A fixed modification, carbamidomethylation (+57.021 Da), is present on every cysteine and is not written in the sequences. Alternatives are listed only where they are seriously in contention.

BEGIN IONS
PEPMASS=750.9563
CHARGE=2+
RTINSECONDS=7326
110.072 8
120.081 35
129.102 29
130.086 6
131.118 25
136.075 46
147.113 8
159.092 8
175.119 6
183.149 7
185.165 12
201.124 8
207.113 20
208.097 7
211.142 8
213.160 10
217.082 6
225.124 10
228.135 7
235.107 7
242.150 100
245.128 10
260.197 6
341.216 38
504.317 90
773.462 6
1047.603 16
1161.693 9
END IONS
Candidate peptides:
#1 LQVLSELTIPFLK (0.99)
Precursor mass error: +1.2 ppm
Intensity explained: 74%
Backbone bonds with an ion: 6 of 12
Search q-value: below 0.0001
Species: Streptococcus mutans
Measured neutral mass: 1499.898 Da
Explained peaks: F immonium 120.081 | y1-18 129.102 | y1-17 130.086 | y1 147.113 | IP-28 internal 183.149 | VL-28 internal 185.165 | LS internal 201.124 | IP internal 211.142 | VL internal 213.160 | SE internal 217.082 | b2-17 225.124 | QV internal 228.135 | b2 242.150 | PF internal 245.128 | y2 260.197 | b3 341.216 | y4 504.317 | y9 1047.603

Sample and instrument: Species sampled: Streptococcus mutans serotype C. The sample: material: cytoplasmic membrane; medium: Terleckyj defined medium; genotype: srtA deletion. Cleavage enzyme: trypsin. The measurements were made on Q Exactive HF.